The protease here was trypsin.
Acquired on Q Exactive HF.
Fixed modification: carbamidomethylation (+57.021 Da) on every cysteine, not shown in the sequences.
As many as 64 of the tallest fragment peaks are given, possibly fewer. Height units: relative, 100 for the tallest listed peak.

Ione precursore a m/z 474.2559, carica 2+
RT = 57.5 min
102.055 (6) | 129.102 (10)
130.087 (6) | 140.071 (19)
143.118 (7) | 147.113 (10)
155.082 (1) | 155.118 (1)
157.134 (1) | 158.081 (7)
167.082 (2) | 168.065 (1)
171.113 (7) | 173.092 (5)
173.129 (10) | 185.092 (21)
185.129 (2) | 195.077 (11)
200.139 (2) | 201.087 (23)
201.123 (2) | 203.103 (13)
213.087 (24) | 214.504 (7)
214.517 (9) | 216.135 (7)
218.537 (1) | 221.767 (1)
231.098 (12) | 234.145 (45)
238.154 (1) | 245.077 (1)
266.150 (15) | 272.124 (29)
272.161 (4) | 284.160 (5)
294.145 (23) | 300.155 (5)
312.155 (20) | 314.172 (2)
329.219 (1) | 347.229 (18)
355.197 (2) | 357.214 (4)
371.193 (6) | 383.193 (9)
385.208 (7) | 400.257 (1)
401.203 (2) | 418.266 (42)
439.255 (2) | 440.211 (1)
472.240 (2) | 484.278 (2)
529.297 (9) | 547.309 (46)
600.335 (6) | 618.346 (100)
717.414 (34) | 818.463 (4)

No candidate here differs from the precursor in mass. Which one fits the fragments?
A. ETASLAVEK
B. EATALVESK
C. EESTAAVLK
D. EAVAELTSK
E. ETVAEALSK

Pick E, ETVAEALSK.

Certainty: 99%
Peaks accounted for: {"y(1)+": 147.113, "y(2)+": 234.145, "y(3)+": 347.229, "y(4)+": 418.266, "y(5)+": 547.309, "y(6)+": 618.346, "y(7)+": 717.414, "y(8)+": 818.463, "b(2)+": 231.098, "b(4)+": 401.203, "y(1)-H2O+": 129.102, "y(1)-NH3+": 130.087, "y(2)-H2O+": 216.135, "y(3)-H2O+": 329.219, "y(4)-H2O+": 400.257, "y(4)-NH3++": 201.123, "y(5)-H2O+": 529.297, "y(6)-H2O+": 600.335, "b(2)-H2O+": 213.087, "b(3)-H2O+": 312.155, "b(4)-H2O+": 383.193, "a(1)+": 102.055, "a(2)+": 203.103, "internal-VA-CO": 143.118, "internal-AL-CO": 157.134, "internal-VA": 171.113, "internal-AE-CO": 173.092, "internal-AL": 185.129, "internal-AE": 201.087, "internal-AEA": 272.124, "internal-TVA": 272.161, "internal-VAE": 300.155, "internal-EAL": 314.172, "internal-VAEA": 371.193, "internal-AEAL": 385.208}